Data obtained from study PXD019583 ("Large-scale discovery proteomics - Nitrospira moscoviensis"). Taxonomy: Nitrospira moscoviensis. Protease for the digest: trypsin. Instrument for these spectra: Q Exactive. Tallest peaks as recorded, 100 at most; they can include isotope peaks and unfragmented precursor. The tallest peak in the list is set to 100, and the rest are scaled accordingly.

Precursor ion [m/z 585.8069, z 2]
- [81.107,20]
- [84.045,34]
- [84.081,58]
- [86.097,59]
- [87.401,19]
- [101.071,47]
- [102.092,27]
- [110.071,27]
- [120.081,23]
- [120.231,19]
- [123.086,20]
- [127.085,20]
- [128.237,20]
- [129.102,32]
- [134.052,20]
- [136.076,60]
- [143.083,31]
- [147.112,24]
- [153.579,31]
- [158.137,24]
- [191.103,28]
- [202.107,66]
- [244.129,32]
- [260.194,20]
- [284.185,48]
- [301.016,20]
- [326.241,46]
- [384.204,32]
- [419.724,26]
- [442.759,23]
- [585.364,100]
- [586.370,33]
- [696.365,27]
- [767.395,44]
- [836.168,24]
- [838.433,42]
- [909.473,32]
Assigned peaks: {"191.103": "y2 +TA", "696.365": "b6", "767.395": "b7 +A", "384.204": "b7++", "838.433": "b8 +A", "419.724": "b8++", "909.473": "b9 +A", "244.129": "y3-H2O", "84.045": "imm E-H2O"}
Call: RVDEPVAAAATA [very likely, 90%]
Modifications: none
Formula: C49H83N15O18
Matched intensity: 24%
Cleavages seen: 5 of 11
Order not fixed by the main ion series: R1-V6, T11-A12